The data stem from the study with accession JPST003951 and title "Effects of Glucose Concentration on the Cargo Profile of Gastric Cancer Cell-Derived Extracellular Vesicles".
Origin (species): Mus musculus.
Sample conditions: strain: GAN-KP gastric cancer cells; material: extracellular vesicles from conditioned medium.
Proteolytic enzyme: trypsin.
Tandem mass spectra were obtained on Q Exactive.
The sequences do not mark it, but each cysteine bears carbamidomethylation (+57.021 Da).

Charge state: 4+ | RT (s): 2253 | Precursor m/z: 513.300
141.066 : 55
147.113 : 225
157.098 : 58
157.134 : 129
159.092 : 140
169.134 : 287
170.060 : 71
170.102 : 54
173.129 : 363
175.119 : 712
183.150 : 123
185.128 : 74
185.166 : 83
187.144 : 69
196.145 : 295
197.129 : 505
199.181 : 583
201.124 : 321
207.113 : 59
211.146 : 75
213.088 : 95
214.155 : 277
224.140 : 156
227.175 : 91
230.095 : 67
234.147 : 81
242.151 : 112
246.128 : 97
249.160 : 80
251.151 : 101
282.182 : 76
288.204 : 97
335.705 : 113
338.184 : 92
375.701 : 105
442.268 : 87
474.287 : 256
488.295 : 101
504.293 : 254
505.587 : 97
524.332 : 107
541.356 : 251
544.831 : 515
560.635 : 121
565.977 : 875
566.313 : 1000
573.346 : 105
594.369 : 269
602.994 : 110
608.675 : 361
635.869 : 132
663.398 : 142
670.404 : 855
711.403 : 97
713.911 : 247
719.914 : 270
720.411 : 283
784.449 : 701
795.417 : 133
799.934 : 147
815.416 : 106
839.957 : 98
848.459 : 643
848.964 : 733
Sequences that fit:
1) IIKPCNHVLSLSFPIRR | very high, 99%
Modifications: only the fixed ones; Molecular formula: C93H156N28O22S; Share of listed intensity explained: 50%; Bonds covered: 10 of 16; Protein match: Glutamate dehydrogenase 1, mitochondrial (Glud1, P26443); Protein positions: 108-124; Protein's organism: Mus musculus; Residues whose order the peaks leave open: S10-F13, P14-R16
Ions assigned: 566.313: y14 3+ iso1 | 565.977: y14 3+ | 848.964: y14 2+ iso1 | 175.119: y1 | 848.459: y14 2+ | 199.181: a2 | 544.831: y9 2+ | 608.675: y15 3+ | 169.134: b3-H2O 2+ | 720.411: y12 2+ iso1 | 719.914: y12 2+ | 594.369: y10 2+ | 541.356: y4 | 799.934: y13 2+ | 524.332: y4-NH3 | 488.295: y8 2+ | 839.957: y14-NH3 2+ | 711.403: y12-NH3 2+ | 227.175: b2 | 442.268: y11 3+